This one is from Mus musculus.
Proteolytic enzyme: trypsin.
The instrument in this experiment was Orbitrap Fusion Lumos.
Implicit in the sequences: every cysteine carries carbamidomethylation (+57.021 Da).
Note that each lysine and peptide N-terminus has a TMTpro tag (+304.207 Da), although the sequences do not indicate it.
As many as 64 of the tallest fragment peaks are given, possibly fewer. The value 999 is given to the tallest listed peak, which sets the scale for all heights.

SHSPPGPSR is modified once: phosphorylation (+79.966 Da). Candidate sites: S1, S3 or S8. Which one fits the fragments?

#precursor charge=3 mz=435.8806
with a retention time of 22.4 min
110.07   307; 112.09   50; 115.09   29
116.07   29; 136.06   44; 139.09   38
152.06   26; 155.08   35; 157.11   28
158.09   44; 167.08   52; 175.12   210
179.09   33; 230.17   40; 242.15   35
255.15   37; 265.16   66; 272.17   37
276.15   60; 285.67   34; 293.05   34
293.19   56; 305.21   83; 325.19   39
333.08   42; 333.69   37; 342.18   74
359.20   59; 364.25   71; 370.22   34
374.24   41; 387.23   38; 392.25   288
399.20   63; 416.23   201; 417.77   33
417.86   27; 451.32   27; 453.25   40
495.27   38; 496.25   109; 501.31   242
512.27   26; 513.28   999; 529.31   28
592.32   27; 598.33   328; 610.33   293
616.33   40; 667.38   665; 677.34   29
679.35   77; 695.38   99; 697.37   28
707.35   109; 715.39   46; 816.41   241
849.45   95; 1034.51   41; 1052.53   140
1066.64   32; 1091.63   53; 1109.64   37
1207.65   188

S3 fits b2(2+) at 265.16, b1 at 392.25 and b2 at 529.31; the alternative, S1, fails to. Placement on S3 fits y4 at 416.23, y5 at 513.28 and y6 at 610.33; placement on S8 does not. The modification resides on S3; written in full, SHS(ph)PPGPSR.

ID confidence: near certain
Matched peaks: 175.12 y1 +R, 359.20 y3 +PS, 416.23 y4 +G, 513.28 y5 +P, 610.33 y6 +P, 392.25 b1 +S, 529.31 b2 +H, 265.16 b2(2+), 157.11 y1-H2O, 158.09 y1-NH3, 342.18 y3-NH3, 399.20 y4-NH3, 495.27 y5-H2O, 496.25 y5-NH3, 592.32 y6-H2O, 679.35 y7-H3PO4, 816.41 y8-H3PO4, 598.33 b3-H3PO4, 695.38 b4-H3PO4, 849.45 b6-H3PO4, 364.25 a1, 501.31 a2, 155.08 internal PG, 110.07 Imm-H, 112.09 Imm-R-NH3, 305.21 whole tag